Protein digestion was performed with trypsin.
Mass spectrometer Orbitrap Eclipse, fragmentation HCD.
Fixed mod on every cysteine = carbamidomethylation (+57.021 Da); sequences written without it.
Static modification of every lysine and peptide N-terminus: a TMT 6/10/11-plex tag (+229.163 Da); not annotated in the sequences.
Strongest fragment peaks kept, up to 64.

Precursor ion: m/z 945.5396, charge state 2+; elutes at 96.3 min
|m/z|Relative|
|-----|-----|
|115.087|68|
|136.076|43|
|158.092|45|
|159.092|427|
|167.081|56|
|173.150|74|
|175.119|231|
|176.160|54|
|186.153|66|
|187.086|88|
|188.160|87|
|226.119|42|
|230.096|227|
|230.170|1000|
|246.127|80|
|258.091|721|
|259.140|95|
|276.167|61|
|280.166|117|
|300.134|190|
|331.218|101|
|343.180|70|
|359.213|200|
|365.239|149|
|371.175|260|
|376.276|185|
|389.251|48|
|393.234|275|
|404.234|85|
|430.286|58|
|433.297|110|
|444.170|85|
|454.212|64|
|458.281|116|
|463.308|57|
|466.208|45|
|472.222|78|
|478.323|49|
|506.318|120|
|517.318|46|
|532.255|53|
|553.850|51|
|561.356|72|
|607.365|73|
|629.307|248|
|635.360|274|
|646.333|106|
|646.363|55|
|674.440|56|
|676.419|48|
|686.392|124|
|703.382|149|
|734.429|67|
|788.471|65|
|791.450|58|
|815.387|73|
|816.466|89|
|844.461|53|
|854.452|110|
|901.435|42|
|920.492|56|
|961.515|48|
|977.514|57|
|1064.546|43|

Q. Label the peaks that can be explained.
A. 136.076 is imm(Y), 226.119 is int. GPA, 230.170 is tag ion, 365.239 is a1, 376.276 is y1, 393.234 is b1, 433.297 is y2, 478.323 is a2, 506.318 is b2, 561.356 is y3, 607.365 is a3, 635.360 is b3, 674.440 is y4, 734.429 is b4, 791.450 is b5, 920.492 is b6, 977.514 is b7

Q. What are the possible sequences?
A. YIEVGEGPAALQGK (prob. 0.99)

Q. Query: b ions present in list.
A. b1, b2, b3, b4, b5, b6 and b7.

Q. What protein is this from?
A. Rho GTPase-activating protein 32 (Arhgap32, Q811P8), residues 621 to 634.

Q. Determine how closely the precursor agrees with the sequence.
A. By calculation the m/z is 945.5405, which means an error of -0.9 ppm.